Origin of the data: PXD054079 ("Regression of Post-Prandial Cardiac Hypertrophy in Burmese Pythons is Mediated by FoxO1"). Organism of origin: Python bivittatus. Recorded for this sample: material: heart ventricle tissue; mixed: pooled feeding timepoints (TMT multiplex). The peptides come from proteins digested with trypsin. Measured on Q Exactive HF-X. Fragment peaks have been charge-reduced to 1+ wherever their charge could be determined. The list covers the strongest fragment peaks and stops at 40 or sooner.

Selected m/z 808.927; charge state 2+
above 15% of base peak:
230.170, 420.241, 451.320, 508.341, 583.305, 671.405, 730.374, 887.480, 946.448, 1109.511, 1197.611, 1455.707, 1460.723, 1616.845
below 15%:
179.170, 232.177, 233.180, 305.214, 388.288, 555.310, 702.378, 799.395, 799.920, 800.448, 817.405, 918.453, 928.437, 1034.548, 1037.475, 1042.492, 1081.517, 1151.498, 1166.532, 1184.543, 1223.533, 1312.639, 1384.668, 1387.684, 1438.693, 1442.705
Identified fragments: 451.320 is y1, 508.341 is y2, 671.405 is y3, 800.448 is y4, 887.480 is y5, 1034.548 is y6, 1197.611 is y7, 420.241 is b1, 583.305 is b2, 730.374 is b3, 817.405 is b4, 946.448 is b5, 1109.511 is b6, 1166.532 is b7, 799.395 is b4-H2O, 928.437 is b5-H2O, 555.310 is a2, 702.378 is a3, 918.453 is a5, 1081.517 is a6, 799.920 is parent-H2O 2+, 1616.845 is parent, 305.214 is cleaved tag
Putative peptide: [+304.2071]-DYFSEYGK[+304.2071] (99%)
PTMs: a TMTpro tag on the N-terminus and a TMTpro tag on K8; Bond coverage: 7 of 7; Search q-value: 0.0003; Source protein: Heterogeneous nuclear ribonucleoproteins A2/B1 isoform X1 (HNRNPA2B1, A0A9F5IY12); Location: 129-136